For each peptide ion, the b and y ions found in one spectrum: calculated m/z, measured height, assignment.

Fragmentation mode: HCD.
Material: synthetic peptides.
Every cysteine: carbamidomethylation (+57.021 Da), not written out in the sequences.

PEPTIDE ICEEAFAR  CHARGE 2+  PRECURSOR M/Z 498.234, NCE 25
175.1190=37 (y1)
246.1561=40 (y2)
274.1220=385 (b2)
393.2245=76 (y3)
403.1646=61 (b3)
441.6924=493 (y7^2)
464.2616=140 (y4)
532.2072=18 (b4)
593.3042=242 (y5)
603.2443=8 (b5)
722.3468=1000 (y6)
750.3127=3 (b6)
821.3498=2 (b7)
882.3774=527 (y7)

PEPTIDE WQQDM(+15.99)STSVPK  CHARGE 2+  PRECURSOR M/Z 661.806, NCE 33
147.1128=209 (y1)
244.1656=1000 (y2)
315.1452=177 (b2)
343.2340=86 (y3)
430.2660=59 (y4)
443.2037=27 (b3)
531.3137=31 (y5)
568.7662=43 (y10^2)
618.3457=89 (y6)
765.3811=45 (y7)
880.4081=158 (y8)
1008.4666=177 (y9)

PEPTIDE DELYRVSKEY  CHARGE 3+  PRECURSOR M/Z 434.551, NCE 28
182.0812=150 (y1)
245.0768=243 (b2)
311.1237=30 (y2)
313.1632=5 (y5^2)
358.1609=13 (b3)
391.2138=137 (y6^2)
472.7455=702 (y7^2)
526.2507=50 (y4)
529.2875=1000 (y8^2)
560.7853=12 (b9^2)
593.8088=65 (y9^2)
625.3192=30 (y5)
677.3253=7 (b5)
781.4203=37 (y6)
863.4258=5 (b7)
944.4836=20 (y7)

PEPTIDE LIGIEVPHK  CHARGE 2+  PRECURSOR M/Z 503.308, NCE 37
147.1128=28 (y1)
227.1754=135 (b2)
284.1717=147 (y2)
284.1969=69 (b3)
361.7134=7 (y6^2)
381.2245=1000 (y3)
390.2242=9 (y7^2)
397.2809=1 (b4)
446.7662=8 (y8^2)
480.2929=86 (y4)
609.3355=74 (y5)
722.4196=24 (y6)
779.4410=311 (y7)
892.5251=24 (y8)

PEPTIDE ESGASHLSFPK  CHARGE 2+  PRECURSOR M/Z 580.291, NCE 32
147.1128=192 (y1)
217.0819=55 (b2)
244.1656=1000 (y2)
274.1034=84 (b3)
285.1194=10 (b6^2)
345.1405=26 (b4)
364.7081=128 (y6^2)
391.2340=160 (y3)
408.2242=153 (y7^2)
432.1725=7 (b5)
443.7427=58 (y8^2)
472.2534=264 (y9^2)
478.2660=263 (y4)
515.7695=340 (y10^2)
569.2314=77 (b6)
591.3501=250 (y5)
682.3155=156 (b7)
728.4090=223 (y6)
769.3475=113 (b8)
815.4410=308 (y7)
886.4781=61 (y8)
916.4159=150 (b9)
943.4996=234 (y9)
1013.4687=23 (b10)
1030.5316=75 (y10)

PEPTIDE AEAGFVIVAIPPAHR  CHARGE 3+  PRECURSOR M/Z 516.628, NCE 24
175.1190=19 (y1)
201.0870=389 (b2)
240.6375=8 (y4^2)
272.1241=71 (b3)
289.1639=456 (y5^2)
312.1779=6 (y2)
329.1456=14 (b4)
345.7059=28 (y6^2)
381.2245=9 (y7^2)
383.2150=4 (y3)
430.7587=36 (y8^2)
476.2140=19 (b5)
480.2677=90 (y4)
487.3007=35 (y9^2)
536.8349=53 (y10^2)
575.2824=53 (b6)
577.3205=1000 (y5)
610.3691=20 (y11^2)
638.8799=98 (y12^2)
674.3984=379 (y13^2)
688.3665=76 (b7)
690.4045=113 (y6)
738.9197=26 (y14^2)
761.4417=154 (y7)
787.4349=75 (b8)
858.4720=151 (b9)
860.5101=94 (y8)
971.5560=16 (b10)
973.5942=23 (y9)

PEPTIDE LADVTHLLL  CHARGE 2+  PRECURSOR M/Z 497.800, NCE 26
132.1019=189 (y1)
185.1284=599 (b2)
245.1860=102 (y2)
300.1554=189 (b3)
319.1689=40 (b6^2)
358.2700=14 (y3)
375.7109=177 (b7^2)
399.2238=19 (b4)
405.7396=8 (y7^2)
432.2529=98 (b8^2)
441.2582=7 (y8^2)
495.3289=84 (y4)
500.2715=10 (b5)
596.3766=178 (y5)
637.3304=216 (b6)
695.4450=122 (y6)
750.4145=521 (b7)
810.4720=1000 (y7)
863.4985=302 (b8)
881.5091=518 (y8)

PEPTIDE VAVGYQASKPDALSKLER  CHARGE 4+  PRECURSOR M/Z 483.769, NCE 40
171.1128=567 (b2)
175.1190=363 (y1)
249.1571=29 (y6^3)
304.1616=61 (y2)
316.6899=58 (y5^2)
373.2320=29 (y6^2)
408.7505=88 (y7^2)
417.2456=178 (y3)
466.2640=62 (y8^2)
514.7904=435 (y9^2)
545.3406=107 (y4)
578.8379=153 (y10^2)
622.3539=70 (y11^2)
632.3726=376 (y5)
657.8724=198 (y12^2)
721.9017=44 (y13^2)
745.4567=111 (y6)
803.4334=44 (y14^2)
816.4938=247 (y7)
831.9441=139 (y15^2)
931.5208=122 (y8)
1028.5735=1000 (y9)
1156.6685=31 (y10)
1243.7004=74 (y11)
1314.7375=39 (y12)

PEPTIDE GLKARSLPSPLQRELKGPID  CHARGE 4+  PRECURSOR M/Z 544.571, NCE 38
134.0448=794 (y1)
171.1128=317 (b2)
247.1288=164 (y2)
263.6766=160 (b5^2)
299.2078=44 (b3)
307.1927=172 (b6^2)
344.1816=463 (y3)
363.7347=193 (b7^2)
370.2449=60 (b4)
401.2031=391 (y4)
412.2610=146 (b8^2)
422.5786=61 (y11^3)
455.7771=215 (b9^2)
464.2665=37 (y8^2)
483.9402=56 (y13^3)
511.9669=64 (b14^3)
526.3460=50 (b5)
529.2980=178 (y5)
549.6616=66 (b15^3)
560.8455=40 (b11^2)
584.8379=102 (y10^2)
592.3599=111 (b16^3)
611.3670=419 (b17^3)
613.3780=206 (b6)
626.3583=643 (y17^3)
633.3643=838 (y11^2)
642.3821=46 (y6)
669.0566=1000 (y18^3)
676.8802=329 (y12^2)
725.4066=539 (y13^2)
726.4621=471 (b7)
767.4467=246 (b14^2)
823.9886=92 (b15^2)
910.5469=96 (b9)
927.5258=47 (y8)
1055.5844=43 (y9)
1168.6685=53 (y10)
1265.7212=77 (y11)

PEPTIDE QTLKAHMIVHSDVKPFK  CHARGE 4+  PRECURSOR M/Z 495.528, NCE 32
147.1128=891 (y1)
294.1812=203 (y2)
309.7023=465 (y5^2)
391.2340=1000 (y3)
410.7318=324 (y7^2)
434.2409=107 (y11^3)
479.2613=483 (y8^2)
479.9272=61 (y12^3)
503.6063=108 (y13^3)
519.3289=269 (y4)
528.7955=369 (y9^2)
546.3046=187 (y14^3)
583.9993=247 (y15^3)
585.3375=211 (y10^2)
611.6662=132 (b16^3)
617.6818=181 (y16^3)
618.3973=173 (y5)
650.8577=476 (y11^2)
719.3872=171 (y12^2)
730.8876=105 (b13^2)
733.4243=202 (y6)
754.9058=176 (y13^2)
818.9532=90 (y14^2)
820.4564=343 (y7)
843.4614=65 (b15^2)
957.5153=88 (y8)
1056.5836=70 (y9)